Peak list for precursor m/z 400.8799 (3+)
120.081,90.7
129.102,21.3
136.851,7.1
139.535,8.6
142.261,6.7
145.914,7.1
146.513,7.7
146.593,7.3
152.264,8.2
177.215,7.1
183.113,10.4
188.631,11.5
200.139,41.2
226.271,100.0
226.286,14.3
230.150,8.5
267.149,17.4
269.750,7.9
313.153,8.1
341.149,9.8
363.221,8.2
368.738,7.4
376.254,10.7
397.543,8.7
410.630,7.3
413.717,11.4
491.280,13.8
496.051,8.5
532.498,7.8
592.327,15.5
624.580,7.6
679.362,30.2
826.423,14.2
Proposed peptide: NLFFSTDTKK
Reliability: very strong, 99%
PTMs: none; Error: -0.6 ppm; Bond coverage: 5 of 9; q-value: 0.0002; Neutral mass: 1199.618 Da
Identified fragments: 376.254 [y3] | 188.631 [y3^2] | 491.280 [y4] | 592.327 [y5] | 679.362 [y6] | 826.423 [y7] | 413.717 [y7^2] | 129.102 [y1-H2O] | 200.139 [a2] | 230.150 [TK internal] | 120.081 [immonium F]

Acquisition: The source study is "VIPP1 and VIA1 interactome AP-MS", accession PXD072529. The study's record names Synechocystis sp. PCC 6803 and Chlamydomonas reinhardtii. Recorded for this sample: extract: co-immunoprecipitation eluate, in-gel trypsin digest. Proteins were digested with trypsin. Precursors were fragmented using HCD.